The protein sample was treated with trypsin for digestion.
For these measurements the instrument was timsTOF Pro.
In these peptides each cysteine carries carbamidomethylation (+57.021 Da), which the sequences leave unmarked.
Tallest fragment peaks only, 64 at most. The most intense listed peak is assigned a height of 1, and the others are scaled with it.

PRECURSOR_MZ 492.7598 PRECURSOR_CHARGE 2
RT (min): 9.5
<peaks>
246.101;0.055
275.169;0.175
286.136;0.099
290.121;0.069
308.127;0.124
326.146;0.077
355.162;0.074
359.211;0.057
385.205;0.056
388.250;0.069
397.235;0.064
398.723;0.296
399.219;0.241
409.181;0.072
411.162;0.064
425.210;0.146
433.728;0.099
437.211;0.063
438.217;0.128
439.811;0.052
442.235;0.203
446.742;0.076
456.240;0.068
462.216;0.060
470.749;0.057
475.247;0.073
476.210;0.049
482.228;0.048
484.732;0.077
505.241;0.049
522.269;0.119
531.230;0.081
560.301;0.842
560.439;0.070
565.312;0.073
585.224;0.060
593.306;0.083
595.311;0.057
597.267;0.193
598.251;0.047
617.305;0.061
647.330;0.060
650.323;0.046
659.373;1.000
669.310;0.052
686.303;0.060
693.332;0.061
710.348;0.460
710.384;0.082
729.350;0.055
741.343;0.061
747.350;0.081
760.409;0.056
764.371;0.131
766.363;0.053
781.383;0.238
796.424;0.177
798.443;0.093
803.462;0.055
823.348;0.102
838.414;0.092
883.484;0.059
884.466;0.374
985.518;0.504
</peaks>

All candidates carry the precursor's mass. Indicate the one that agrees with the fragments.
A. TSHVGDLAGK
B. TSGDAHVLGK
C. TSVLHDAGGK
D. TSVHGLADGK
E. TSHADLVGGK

TSHVGDLAGK, choice A. b and y ion matches: 14 for A, 5 for B, 5 for C, 9 for D and 7 for E.

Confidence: 0.99
Peak annotations: 659.373: y(7) | 560.301: y(6) | 710.348: b(7) | 398.723: y(8)^2+ | 781.383: b(8) | 442.235: y(9)^2+ | 597.267: b(6) | 796.424: y(8) | 275.169: y(3) | 425.210: b(4) | 433.728: y(9)-NH3^2+ | 838.414: b(9) | 326.146: b(3) | 409.181: internal HVGD | 388.250: y(4) | 385.205: internal VGDL | 482.228: b(5)